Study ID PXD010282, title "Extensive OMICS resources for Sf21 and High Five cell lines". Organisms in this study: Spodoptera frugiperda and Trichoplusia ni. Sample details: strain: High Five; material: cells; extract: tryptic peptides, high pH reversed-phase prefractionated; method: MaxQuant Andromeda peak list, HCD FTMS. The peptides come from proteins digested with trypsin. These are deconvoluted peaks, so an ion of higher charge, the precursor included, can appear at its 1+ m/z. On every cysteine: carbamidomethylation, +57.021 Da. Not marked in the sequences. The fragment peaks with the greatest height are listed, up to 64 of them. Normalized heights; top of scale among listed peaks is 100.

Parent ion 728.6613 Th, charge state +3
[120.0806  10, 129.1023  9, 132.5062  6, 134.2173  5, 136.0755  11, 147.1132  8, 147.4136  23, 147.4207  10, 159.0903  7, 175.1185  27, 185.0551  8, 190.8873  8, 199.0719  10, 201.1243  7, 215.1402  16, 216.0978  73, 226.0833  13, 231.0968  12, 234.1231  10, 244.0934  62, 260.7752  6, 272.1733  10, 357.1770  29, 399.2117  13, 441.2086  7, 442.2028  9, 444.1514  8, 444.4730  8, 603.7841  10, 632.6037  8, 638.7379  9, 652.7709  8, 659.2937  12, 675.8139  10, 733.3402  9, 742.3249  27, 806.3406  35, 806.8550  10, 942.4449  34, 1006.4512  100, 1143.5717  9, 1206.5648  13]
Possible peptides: {"NELTNFDGSSISLM(ox)EMSHR": "95%"}
Molecular formula: C89H142N26O34S2
Calculated monoisotopic mass: 2182.9623 Da
Explained intensity: 66%
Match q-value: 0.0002
Source protein: Phosphoserine aminotransferase (LOC113500574, A0A7E5W997)
Position in protein: 24-42
Protein's organism: Trichoplusia ni
Residues the ladder does not order: N1-E2, T4-N5, F6-D7, G8-S9, S10-I11, S12-L13, E15-M16, S17-H18
Marked peaks:
120.0806 imm(F)
175.1185 y1
201.1243 SI internal
215.1402 LT internal
216.0978 a2
226.0833 b2-18
244.0934 b2
357.1770 b3
399.2117 y3
603.7841 y10^2+
659.2937 y5
675.8139 y12^2+
806.3406 y6
806.8550 y14^2+
942.4449 y8-64
1006.4512 y8
1206.5648 y10